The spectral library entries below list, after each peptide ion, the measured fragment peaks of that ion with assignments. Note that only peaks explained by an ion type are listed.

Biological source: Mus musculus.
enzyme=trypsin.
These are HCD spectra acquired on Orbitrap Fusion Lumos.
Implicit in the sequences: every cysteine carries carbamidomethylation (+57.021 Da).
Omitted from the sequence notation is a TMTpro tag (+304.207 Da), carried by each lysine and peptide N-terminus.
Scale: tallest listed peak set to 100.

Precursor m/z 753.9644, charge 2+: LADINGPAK
1. 305.2144: 39 tag ion
2. 390.3042: 20 a1
3. 418.2988: 50 b1
4. 451.3204: 67 y1
5. 489.3372: 20 b2
6. 522.3586: 25 y2
7. 604.3625: 100 b3
8. 619.4095: 34 y3
9. 676.4324: 66 y4
10. 689.4550: 7 a4
11. 717.4487: 30 b4
12. 745.4471: 24 prec-17(2+)
13. 773.4484: 8 y5-17
14. 790.4716: 39 y5
15. 831.4901: 30 b5
16. 888.5108: 25 b6
17. 903.5571: 26 y6
18. 1018.5909: 21 y7
19. 1056.6024: 14 b8
20. 1089.6202: 27 y8
Certainty: 99%

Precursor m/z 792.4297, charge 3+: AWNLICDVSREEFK
1. 120.0806: 50 immonium F
2. 159.0914: 19 immonium W
3. 305.2145: 77 tag ion
4. 348.2577: 23 a1
5. 376.2512: 100 b1
6. 451.3191: 98 y1
7. 598.3883: 43 y2
8. 599.8408: 64 y7(2+)
9. 676.3723: 54 b3
10. 737.3698: 23 y9(2+)
11. 789.4545: 40 b4
12. 902.5372: 24 b5
13. 1000.5150: 63 y13(2+)
14. 1177.5892: 39 b7
15. 1473.7236: 34 y9
Certainty: 99%

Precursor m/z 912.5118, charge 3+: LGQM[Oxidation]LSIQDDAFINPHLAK
1. 110.0714: 10 immonium H
2. 120.0808: 13 immonium F
3. 207.1241: 13 PH-28 internal
4. 223.1554: 5 HL-28 internal
5. 235.1190: 41 PH internal
6. 251.1504: 12 HL internal
7. 305.2147: 13 tag ion
8. 348.2036: 8 PHL internal
9. 349.1606: 5 NPH internal
10. 359.1197: 19 QDD internal
11. 386.7540: 33 y4(2+)
12. 390.3035: 10 a1
13. 418.2991: 27 b1
14. 430.1567: 6 QDDA internal
15. 435.2806: 34 y5(2+)
16. 451.3203: 48 y1
17. 472.2046: 5 IQDD internal
18. 475.3206: 7 b2
19. 522.3575: 100 y2
20. 575.3829: 6 a3
21. 603.3787: 31 b3
22. 635.4417: 80 y3
23. 686.4156: 13 b4-64
24. 750.4142: 22 b4
25. 772.5010: 43 y4
26. 799.5007: 19 b5-64
27. 863.4992: 29 b5
28. 869.5538: 78 y5
29. 886.5328: 18 b6-64
30. 891.1786: 8 prec-64(3+)
31. 932.5176: 14 b6-18
32. 950.5292: 26 b6
33. 983.5945: 16 y6
34. 999.6177: 14 b7-64
35. 1045.6047: 12 b7-18
36. 1063.6151: 26 b7
37. 1096.6809: 9 y7
38. 1191.6709: 7 b8
39. 1242.7028: 6 b9-64
40. 1357.7313: 8 b10-64
41. 1421.7201: 7 b10
42. 1428.7719: 9 b11-64
43. 1492.7617: 6 b11
44. 1575.8353: 6 b12-64
Certainty: 99%